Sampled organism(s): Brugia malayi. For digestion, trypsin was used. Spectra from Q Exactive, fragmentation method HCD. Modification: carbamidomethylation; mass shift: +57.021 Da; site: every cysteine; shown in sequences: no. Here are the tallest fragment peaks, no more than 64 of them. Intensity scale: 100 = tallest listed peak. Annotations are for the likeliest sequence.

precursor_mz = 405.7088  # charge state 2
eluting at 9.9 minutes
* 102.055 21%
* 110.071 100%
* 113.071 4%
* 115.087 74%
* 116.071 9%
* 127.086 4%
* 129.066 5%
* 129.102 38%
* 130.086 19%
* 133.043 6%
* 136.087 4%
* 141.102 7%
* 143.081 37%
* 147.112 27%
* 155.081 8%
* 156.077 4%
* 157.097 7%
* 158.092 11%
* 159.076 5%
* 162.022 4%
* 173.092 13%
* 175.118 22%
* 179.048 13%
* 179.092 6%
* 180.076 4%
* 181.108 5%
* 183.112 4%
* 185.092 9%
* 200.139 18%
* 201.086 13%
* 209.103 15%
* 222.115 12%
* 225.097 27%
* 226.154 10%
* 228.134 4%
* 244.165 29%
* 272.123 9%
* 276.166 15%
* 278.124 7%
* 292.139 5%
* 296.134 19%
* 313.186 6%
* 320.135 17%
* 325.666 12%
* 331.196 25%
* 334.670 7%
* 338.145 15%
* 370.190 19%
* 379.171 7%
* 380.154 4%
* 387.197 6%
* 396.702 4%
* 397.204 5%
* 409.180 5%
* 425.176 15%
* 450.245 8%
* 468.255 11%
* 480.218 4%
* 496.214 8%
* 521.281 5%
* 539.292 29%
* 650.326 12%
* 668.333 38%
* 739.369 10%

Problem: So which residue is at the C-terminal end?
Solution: Lysine (K).

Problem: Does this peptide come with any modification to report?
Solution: No.

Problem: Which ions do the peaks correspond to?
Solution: 110.07 is H immonium, 115.09 is a2+, 668.33 is y6+, 129.10 is y1-H2O+, 143.08 is b2+, 539.29 is y5+, 244.17 is y2+, 225.10 is int. HS, 147.11 is y1+, 331.20 is y3+, 102.06 is E immonium, 370.19 is y7++, 130.09 is y1-NH3+, 296.13 is int. AHS, 320.14 is int. EAH-H2O, 209.10 is int. AH, 338.15 is int. EAH, 425.18 is int. EAHS, 201.09 is int. AE, 173.09 is int. AE-CO, 650.33 is y6-H2O+, 325.67 is y6-H2O++, 468.26 is y4+, 739.37 is y7+, 226.15 is y2-H2O+, 272.12 is b3+, 185.09 is int. SP, 450.25 is y4-H2O+, 278.12 is int. AHS-H2O, 157.10 is int. SP-CO, 334.67 is y6++, 313.19 is y3-H2O+, 181.11 is int. AH-CO, 521.28 is y5-H2O+, 409.18 is int. AEAH, 480.22 is b5+, 396.70 is prec-H2O++

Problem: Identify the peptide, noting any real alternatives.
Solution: AAEAHSPK - high

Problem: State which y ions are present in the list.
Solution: y1, y2, y3, y4, y5, y6 and y7.

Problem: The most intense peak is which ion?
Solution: Assignment for m/z 110.071: H immonium, i.e. the immonium ion of histidine.